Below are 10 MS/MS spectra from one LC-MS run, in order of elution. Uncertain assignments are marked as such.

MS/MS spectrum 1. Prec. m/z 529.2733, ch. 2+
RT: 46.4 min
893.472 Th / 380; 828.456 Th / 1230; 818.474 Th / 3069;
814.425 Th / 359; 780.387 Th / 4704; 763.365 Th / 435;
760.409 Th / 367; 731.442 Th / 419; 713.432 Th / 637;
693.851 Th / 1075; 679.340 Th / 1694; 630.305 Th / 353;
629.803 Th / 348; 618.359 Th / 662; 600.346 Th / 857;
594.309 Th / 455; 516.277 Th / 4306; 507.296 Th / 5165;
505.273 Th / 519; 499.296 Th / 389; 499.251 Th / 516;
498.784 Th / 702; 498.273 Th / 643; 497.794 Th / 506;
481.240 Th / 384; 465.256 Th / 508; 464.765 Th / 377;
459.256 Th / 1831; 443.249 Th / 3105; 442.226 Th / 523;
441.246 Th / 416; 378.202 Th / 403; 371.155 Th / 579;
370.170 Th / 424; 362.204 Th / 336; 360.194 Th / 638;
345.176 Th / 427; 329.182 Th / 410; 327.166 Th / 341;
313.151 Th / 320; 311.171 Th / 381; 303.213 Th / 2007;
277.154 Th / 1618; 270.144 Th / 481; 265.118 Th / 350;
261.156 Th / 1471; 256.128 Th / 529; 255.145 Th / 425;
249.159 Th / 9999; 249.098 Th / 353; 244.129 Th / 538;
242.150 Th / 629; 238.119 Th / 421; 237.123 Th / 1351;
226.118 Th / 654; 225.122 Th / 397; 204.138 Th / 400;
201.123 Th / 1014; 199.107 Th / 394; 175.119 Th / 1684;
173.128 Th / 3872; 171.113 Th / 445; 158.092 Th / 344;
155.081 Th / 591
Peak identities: 261.16 y2 +NK, 362.20 y3 +T, 459.26 y4 +P, 516.28 y5 +G, 679.34 y6 +Y, 780.39 y7 +T, 893.47 y8 +I, 277.15 b2 +YI, 378.20 b3 +T, 244.13 y2-17, 345.18 y3-17, 441.25 y4-18, 442.23 y4-17, 499.25 y5-17, 763.37 y7-17, 360.19 b3-18, 249.16 a2, 155.08 int(GP), 171.11 int(PT-28), 199.11 int(PT), 237.12 int(TY-28), 238.12 int(GPT-18), 256.13 int(GPT), 265.12 int(TY), 313.15 int(PTN), 370.17 int(GPTN)
Candidate sequences:
1. YITYGPTNK picked at isotope +1 (0.99)
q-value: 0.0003
Protein: Spermidine/putrescine ABC transporter, periplasmic substrate-binding protein (SPOA0381, Q5LKK0)

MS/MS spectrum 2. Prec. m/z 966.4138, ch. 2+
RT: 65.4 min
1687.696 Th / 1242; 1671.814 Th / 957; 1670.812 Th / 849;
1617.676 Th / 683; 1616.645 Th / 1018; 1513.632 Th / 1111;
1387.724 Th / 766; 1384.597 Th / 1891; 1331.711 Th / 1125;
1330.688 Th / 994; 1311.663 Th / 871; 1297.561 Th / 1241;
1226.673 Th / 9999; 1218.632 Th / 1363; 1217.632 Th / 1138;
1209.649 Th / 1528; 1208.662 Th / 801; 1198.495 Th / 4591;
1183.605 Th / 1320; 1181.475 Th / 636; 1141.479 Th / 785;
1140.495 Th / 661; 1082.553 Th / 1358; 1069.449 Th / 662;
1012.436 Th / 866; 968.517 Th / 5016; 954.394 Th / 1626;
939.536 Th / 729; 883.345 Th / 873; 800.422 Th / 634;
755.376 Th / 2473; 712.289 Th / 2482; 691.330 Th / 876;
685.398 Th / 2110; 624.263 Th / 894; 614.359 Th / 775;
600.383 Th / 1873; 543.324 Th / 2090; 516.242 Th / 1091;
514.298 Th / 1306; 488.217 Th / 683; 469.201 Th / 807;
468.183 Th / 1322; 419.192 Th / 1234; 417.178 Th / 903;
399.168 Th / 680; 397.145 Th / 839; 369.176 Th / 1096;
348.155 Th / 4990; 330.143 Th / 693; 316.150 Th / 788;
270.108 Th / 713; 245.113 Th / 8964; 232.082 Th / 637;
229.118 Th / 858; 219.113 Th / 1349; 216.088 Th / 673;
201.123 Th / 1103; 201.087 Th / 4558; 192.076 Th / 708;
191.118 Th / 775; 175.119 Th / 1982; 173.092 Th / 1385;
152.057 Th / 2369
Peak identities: 245.11 y2 +PE, 316.15 y3 +A, 712.29 y7, 1012.44 y10 +NSV, 1141.48 y11 +E, 1198.50 y12 +G, 1297.56 y13 +V, 1384.60 y14 +S, 1513.63 y15 +E, 201.09 b2 +AE, 348.16 b3 +F, 419.19 b4 +A, 1181.48 y12-17, 330.14 b3-18, 173.09 a2, 397.15 int(HGSD)
Candidate sequences:
1. AEFAESVGENSVHGSDAPE (0.99)
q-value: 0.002
Protein: Nucleoside diphosphate kinase (ndk, Q5LQP4)

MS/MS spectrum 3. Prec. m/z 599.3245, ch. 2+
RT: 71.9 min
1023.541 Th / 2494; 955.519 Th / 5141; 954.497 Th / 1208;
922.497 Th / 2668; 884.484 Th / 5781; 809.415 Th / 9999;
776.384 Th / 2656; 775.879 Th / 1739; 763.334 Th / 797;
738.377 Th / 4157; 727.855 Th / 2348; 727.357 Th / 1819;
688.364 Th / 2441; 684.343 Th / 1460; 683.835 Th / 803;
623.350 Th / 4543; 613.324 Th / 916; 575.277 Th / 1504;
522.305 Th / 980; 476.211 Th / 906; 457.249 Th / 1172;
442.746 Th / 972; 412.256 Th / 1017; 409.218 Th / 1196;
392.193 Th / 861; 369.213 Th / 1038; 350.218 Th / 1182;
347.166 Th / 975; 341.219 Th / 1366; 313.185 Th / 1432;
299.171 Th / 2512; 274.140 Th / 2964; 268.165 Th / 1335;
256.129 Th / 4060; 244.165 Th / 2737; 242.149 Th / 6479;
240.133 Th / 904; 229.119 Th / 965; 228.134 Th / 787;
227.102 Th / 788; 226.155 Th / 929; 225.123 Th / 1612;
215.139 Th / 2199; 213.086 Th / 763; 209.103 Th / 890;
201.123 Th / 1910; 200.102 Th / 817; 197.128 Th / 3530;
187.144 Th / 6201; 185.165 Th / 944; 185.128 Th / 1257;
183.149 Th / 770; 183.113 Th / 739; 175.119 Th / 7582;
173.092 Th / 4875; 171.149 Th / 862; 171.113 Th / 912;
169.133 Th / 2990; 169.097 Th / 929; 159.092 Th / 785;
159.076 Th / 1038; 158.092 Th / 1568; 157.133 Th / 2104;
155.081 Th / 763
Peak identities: 175.12 y1 +R, 409.22 y3 +YA, 522.31 y4 +I, 623.35 y5 +T, 738.38 y6 +D, 809.42 y7 +A, 922.50 y8 +I, 1023.54 y9 +T, 173.09 b2 +TA, 274.14 b3 +T, 158.09 y1-17, 392.19 y3-17, 155.08 b2-18, 256.13 b3-18, 369.21 b4-18
Candidate sequences:
1. TATIADTIYAR picked at isotope +2 (0.99)
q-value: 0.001
Protein: Transcriptional regulator, GntR family (SPO3340, Q5LN72)

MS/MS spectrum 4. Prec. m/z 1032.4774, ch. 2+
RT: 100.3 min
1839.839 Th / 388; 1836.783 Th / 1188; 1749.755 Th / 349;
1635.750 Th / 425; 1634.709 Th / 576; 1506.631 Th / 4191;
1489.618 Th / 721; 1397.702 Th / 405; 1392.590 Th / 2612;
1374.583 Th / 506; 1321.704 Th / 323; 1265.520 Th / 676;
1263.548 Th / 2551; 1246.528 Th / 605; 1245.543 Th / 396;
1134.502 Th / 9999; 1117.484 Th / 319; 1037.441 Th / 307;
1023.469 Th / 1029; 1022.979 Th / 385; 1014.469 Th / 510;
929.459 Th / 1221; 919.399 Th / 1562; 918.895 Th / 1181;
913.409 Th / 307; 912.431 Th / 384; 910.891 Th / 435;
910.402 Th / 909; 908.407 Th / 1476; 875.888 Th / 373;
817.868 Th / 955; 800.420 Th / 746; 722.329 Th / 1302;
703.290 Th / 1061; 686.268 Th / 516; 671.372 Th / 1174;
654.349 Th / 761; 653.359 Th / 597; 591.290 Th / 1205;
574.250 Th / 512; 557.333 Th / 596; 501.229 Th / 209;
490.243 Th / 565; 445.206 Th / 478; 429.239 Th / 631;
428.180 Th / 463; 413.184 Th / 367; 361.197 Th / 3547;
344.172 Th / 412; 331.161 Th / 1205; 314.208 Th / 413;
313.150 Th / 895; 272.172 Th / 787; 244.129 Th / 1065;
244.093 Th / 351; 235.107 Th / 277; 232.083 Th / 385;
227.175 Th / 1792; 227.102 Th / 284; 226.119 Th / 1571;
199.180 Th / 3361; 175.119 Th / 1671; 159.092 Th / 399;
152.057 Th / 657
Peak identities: 175.12 y1 +R, 361.20 y2 +W, 490.24 y3 +E, 591.29 y4 +T, 722.33 y5 +M, 908.41 y6 +W, 1037.44 y7 +E, 1134.50 y8 +P, 1263.55 y9 +E, 1392.59 y10 +E, 1506.63 y11 +N, 817.87 y12^2 +K, 1749.76 y13 +D, 1836.78 y14 +S, 918.90 y14^2, 227.18 b2 +LI, 314.21 b3 +S, 429.24 b4 +D, 557.33 b5 +K, 671.37 b6 +N, 800.42 b7 +E, 929.46 b8 +E, 344.17 y2-17, 1117.48 y8-17, 1245.54 y9-18, 1246.53 y9-17, 1374.58 y10-18, 1489.62 y11-17, 653.36 b6-18, 654.35 b6-17, 912.43 b8-17, 199.18 a2, 1022.98 precursor-18^2, 1023.47 precursor-17^2, 227.10 int(EP), 244.09 int(NE), 244.13 int(DK), 313.15 int(SDK-18), 331.16 int(SDK), 413.18 int(PEW), 445.21 int(SDKN), 501.23 int(KNEE), 159.09 immonium W, 919.40 y14^2 iso1
Candidate sequences:
1. LISDKNEEPEWMTEWR picked at isotope +1 (0.99)
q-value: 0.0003
Protein: FeS assembly protein SufB (sufB, Q5LRV0)

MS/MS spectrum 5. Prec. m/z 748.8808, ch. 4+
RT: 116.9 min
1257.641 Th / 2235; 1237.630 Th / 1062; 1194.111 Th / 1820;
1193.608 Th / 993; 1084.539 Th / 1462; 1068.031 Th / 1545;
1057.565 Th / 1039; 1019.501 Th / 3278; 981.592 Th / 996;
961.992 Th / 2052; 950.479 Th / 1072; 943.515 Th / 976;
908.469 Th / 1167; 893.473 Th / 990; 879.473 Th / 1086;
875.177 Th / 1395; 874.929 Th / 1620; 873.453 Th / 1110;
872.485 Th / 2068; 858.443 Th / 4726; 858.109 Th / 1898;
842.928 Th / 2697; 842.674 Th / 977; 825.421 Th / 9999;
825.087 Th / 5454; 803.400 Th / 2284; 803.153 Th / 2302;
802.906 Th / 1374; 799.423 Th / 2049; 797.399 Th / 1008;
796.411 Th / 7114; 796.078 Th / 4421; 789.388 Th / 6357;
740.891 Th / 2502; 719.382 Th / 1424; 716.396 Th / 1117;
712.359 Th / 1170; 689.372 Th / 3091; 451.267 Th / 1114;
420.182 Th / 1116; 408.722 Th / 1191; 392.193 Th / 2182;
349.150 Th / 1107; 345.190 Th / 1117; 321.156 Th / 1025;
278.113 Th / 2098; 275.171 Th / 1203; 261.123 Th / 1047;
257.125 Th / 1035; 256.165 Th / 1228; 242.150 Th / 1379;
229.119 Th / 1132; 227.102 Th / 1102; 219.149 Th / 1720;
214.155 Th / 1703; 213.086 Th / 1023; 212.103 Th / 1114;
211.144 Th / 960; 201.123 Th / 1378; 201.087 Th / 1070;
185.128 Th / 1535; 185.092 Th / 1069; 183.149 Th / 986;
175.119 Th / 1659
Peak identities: 175.12 y1 +R, 789.39 y7, 1193.61 y21^2, 796.08 y21^3, 825.09 y22^3 +S, 858.11 y23^3 +V, 950.48 y26^3 +GGY, 257.13 b4, 796.41 y21^3 iso1, 825.42 y22^3 iso1, 858.44 y23^3 iso1, 1194.11 y21^2 iso1
Candidate sequences:
1. AAGGYVSPEAEAVLFEALRRDPEYGPAR picked at isotope +1 (0.70)

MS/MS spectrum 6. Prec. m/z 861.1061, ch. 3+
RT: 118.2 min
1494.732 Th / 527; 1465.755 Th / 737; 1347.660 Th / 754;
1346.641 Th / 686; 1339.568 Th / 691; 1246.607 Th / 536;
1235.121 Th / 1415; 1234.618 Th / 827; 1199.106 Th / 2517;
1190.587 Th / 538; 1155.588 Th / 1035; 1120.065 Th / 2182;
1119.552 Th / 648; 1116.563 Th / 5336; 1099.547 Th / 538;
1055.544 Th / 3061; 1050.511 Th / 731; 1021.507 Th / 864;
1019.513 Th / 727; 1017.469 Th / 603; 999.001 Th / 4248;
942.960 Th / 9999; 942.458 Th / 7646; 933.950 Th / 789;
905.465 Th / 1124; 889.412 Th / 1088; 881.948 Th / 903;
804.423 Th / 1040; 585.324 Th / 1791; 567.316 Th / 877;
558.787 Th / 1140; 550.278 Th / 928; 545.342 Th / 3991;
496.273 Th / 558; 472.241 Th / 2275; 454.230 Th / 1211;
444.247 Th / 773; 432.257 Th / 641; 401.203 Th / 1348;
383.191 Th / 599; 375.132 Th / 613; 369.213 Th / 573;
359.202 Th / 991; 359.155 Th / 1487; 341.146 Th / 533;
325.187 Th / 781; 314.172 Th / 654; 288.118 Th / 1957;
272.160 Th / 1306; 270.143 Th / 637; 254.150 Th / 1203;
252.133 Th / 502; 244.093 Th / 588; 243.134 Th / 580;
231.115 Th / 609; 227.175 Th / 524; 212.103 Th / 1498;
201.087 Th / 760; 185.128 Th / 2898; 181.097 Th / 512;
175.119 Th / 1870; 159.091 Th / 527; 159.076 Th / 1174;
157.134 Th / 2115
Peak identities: 175.12 y1 +R, 432.26 y4 +GSL, 545.34 y5 +L, 804.42 y8 +GSD, 905.47 y9 +T, 1019.51 y10 +N, 1116.56 y11 +P, 558.79 y11^2, 942.46 y18^2, 999.00 y19^2 +L, 1055.54 y20^2 +I, 1120.07 y21^2 +E, 1155.59 y22^2 +A, 1199.11 y23^2 +S, 1234.62 y24^2 +A, 185.13 b2 +IA, 272.16 b3 +S, 472.24 b5 +AE, 585.32 b6 +I, 1465.76 b14, 1099.55 y11-17, 550.28 y11-17^2, 933.95 y18-17^2, 1190.59 y23-17^2, 254.15 b3-18, 325.19 b4-18, 454.23 b5-18, 567.32 b6-18, 157.13 a2, 444.25 a5, 159.08 int(AS), 201.09 int(AE), 212.10 int(PN), 227.18 int(IL), 243.13 int(EI), 252.13 int(PTA-18), 270.14 int(PTA), 288.12 int(SAE), 314.17 int(AEI), 359.16 int(ASAE), 369.21 int(PTAV), 401.20 int(SAEI), 942.96 y18^2 iso1, 1235.12 y24^2 iso1
Candidate sequences:
1. IASAEILPTAVFTEPNTGSDLGSLR + a sodium ion in place of a proton (+21.982 Da) (site open) (0.90)
Protein: Isobutyryl-CoA dehydrogenase (SPO0693, Q5LVK7)

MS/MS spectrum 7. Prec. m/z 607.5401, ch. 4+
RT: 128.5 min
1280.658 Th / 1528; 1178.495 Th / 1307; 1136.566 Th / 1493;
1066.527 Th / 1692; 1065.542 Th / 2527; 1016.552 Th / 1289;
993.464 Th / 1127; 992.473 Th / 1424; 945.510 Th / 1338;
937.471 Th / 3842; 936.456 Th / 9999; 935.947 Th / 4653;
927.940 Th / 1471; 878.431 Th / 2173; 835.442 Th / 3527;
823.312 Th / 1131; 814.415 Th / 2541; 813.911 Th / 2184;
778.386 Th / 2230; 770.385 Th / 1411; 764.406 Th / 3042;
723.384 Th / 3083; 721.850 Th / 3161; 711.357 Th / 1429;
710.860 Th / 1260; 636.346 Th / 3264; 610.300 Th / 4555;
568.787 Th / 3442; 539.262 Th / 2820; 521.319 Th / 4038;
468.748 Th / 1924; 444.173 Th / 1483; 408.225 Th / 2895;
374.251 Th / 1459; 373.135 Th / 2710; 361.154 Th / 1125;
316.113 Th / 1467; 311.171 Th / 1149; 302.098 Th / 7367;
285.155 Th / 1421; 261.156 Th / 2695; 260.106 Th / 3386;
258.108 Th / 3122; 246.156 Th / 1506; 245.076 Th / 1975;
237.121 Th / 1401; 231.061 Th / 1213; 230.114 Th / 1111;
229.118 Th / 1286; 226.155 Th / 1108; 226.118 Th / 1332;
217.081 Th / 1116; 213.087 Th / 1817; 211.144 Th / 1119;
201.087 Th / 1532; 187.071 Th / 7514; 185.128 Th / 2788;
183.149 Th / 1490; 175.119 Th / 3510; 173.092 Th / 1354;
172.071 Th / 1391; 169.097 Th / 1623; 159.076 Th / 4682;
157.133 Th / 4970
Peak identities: 175.12 y1 +R, 246.16 y2 +A, 374.25 y3 +K, 521.32 y4 +F, 636.35 y5 +D, 764.41 y6 +Q, 835.44 y7 +A, 468.75 y8^2 +T, 1136.57 y10 +AE, 568.79 y10^2, 710.86 y13^2 +GNL, 878.43 y16^2 +E[Cation:Na]AL, 935.95 y17^2 +D, 187.07 b2 +AD, 302.10 b3 +D, 373.14 b4 +A, 444.17 b5 +A, 823.31 b8 +IDE[Cation:Na], 1178.50 b12, 159.08 a2, 157.13 int(AI-28), 172.07 int(GN), 173.09 int(TA), 185.13 int(AI), 201.09 int(AE), 229.12 int(ID), 231.06 int(DD), 258.11 int(DAA), 285.16 int(LGN), 711.36 y13^2 iso1, 936.46 y17^2 iso1
Candidate sequences:
1. ADDAAIDEALGNLAETAQDFKAR with a sodium ion in place of a proton (+21.982 Da) (unlocalised) (0.90)
Protein: Trigger factor (tig, Q5LR43)

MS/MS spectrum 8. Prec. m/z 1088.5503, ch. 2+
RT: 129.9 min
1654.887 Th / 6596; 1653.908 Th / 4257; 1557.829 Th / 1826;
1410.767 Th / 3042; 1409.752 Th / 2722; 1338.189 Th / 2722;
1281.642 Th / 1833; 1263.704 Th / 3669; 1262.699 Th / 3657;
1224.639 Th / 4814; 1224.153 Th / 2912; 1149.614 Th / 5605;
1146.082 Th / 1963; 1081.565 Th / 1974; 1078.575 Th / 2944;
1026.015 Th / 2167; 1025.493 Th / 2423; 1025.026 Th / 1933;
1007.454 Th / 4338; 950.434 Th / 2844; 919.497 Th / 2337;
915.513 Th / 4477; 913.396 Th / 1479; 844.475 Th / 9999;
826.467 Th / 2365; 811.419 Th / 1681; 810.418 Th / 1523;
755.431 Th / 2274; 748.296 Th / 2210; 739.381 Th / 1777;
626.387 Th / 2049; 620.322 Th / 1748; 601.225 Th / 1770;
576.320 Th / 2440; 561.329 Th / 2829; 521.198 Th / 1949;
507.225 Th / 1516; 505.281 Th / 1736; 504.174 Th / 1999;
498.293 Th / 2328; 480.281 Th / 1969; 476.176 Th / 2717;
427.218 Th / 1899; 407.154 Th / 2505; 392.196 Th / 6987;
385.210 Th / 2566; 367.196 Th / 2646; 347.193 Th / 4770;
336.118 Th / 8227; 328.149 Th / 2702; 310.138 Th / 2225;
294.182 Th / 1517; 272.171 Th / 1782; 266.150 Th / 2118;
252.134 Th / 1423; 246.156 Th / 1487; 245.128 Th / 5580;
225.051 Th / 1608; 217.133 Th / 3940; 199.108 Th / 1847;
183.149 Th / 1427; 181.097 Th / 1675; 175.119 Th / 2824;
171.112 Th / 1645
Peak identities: 347.19 y3 +KEA, 561.33 y5 +TL, 844.48 y8 +PSV, 915.51 y9 +A, 1078.58 y10 +Y, 1149.61 y11 +A, 1262.70 y12 +I, 1409.75 y13 +F, 336.12 b3 +DGY, 407.15 b4 +A, 521.20 b5 +N, 826.47 y8-18, 504.17 b5-17, 601.23 b6-17, 748.30 b7-17, 1007.45 b9-18, 385.21 int(PSVT), 392.20 int(PFF), 498.29 int(PSVTL), 505.28 int(PFFI), 576.32 int(PFFIA), 626.39 int(PSVTLK), 739.38 int(PFFIAY), 1263.70 y12 iso1, 1410.77 y13 iso1
Candidate sequences:
1. DGYANPFFIAYAPSVTLKEA picked at isotope +2 (0.99)
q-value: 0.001
Protein: 3'(2'),5'-bisphosphate nucleotidase CysQ (cysQ, Q5LWI1)

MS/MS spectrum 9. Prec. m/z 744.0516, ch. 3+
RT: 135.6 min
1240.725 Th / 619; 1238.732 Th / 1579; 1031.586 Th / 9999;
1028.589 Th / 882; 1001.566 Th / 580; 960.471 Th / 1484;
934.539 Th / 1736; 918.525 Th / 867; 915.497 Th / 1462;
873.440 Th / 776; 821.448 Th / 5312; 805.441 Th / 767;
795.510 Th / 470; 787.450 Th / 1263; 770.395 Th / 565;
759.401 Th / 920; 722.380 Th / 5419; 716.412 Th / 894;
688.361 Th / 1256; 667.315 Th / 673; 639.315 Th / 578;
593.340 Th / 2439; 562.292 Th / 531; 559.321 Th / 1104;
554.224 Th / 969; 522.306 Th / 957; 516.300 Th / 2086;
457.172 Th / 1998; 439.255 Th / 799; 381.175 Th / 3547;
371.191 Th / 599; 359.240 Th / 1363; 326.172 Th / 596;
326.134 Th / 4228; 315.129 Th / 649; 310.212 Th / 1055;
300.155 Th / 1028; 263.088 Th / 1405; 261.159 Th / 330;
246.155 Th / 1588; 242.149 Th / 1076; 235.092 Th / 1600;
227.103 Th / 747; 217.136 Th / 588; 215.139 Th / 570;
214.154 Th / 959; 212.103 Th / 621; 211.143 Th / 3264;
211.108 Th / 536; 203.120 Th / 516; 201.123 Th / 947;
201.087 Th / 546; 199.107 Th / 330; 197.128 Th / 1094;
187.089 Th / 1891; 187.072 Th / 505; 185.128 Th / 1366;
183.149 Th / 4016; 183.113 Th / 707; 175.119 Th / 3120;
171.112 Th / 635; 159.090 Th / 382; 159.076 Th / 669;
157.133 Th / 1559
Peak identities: 175.12 y1 +R, 246.16 y2 +A, 359.24 y3 +L, 559.32 y5 +AE, 688.36 y6 +E, 759.40 y7 +A, 873.44 y8 +N, 960.47 y9 +S, 185.13 b2 +AI, 300.16 b3 +D, 371.19 b4 +A, 770.40 b8, 157.13 a2
Candidate sequences:
1. AIDAQLSALGSELSNAEAELAR picked at isotope +1 (0.99)
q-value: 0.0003
Protein: Efflux transporter, RND family, MFP subunit (SPO1526, Q5LT88)

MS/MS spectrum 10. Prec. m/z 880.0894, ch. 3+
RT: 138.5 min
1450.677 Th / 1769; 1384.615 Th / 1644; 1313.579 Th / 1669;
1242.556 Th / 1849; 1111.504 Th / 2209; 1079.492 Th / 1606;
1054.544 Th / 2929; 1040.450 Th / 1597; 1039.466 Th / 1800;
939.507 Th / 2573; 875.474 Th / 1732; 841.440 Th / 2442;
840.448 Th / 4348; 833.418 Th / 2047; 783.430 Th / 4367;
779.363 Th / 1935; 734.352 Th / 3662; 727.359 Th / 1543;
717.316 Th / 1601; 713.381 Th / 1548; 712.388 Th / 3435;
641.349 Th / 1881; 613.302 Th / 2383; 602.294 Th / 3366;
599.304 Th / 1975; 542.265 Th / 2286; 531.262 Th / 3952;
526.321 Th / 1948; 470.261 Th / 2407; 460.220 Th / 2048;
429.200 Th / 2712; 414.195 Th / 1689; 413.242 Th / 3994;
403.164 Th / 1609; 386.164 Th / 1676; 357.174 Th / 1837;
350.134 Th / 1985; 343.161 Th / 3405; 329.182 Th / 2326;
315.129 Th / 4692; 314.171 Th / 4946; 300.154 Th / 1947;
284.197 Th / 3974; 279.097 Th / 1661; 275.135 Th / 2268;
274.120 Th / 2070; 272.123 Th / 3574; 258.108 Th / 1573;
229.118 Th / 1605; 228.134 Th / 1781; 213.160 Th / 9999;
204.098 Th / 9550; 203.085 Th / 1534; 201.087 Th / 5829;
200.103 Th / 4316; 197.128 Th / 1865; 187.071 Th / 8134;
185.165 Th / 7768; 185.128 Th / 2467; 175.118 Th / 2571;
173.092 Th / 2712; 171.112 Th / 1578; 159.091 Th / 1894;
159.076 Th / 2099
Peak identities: 204.10 y2 +AN, 275.14 y3 +A, 734.35 y7, 833.42 y8 +V, 1079.49 y10 +DM, 1242.56 y11 +Y, 1313.58 y12 +A, 1384.62 y13 +A, 213.16 b2 +VL, 284.20 b3 +A, 413.24 b4 +E, 526.32 b5 +L, 641.35 b6 +D, 712.39 b7 +A, 783.43 b8 +A, 840.45 b9 +G, 939.51 b10 +V, 1054.54 b11 +D, 187.07 y2-17, 258.11 y3-17, 717.32 y7-17, 185.17 a2, 173.09 int(AE-28), 185.13 int(LA), 200.10 int(AQ), 201.09 int(AE), 203.09 int(MA), 228.13 int(AGV), 229.12 int(LD), 272.12 int(GVD), 274.12 int(MAA), 279.10 int(YD), 300.15 int(LDA), 314.17 int(LAE), 315.13 int(DAQ), 329.18 int(KAE), 343.16 int(AGVD), 350.13 int(AYD), 386.16 int(DAQA), 403.16 int(AEMA), 414.20 int(VDAQ), 429.20 int(AELD), 460.22 int(KAEM)
Candidate sequences:
1. VLAELDAAGVDAQAAYDMVKAEMAAN picked at isotope +1 (0.98)
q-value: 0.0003
Protein: TRAP dicarboxylate transporter, DctP subunit (SPO1454, Q5LTG0)

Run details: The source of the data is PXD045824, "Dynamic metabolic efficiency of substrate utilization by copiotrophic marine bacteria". The study covers Alteromonas macleodii and Ruegeria pomeroyi DSS-3. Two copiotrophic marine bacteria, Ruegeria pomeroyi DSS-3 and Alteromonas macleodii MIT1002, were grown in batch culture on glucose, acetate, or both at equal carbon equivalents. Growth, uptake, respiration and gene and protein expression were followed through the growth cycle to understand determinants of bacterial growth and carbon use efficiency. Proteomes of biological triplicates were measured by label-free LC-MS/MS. Recorded for this sample: strain: DSS-3; material: cells; medium: glucose + acetate. The digest was prepared with trypsin. Note that the instrument was Orbitrap Fusion.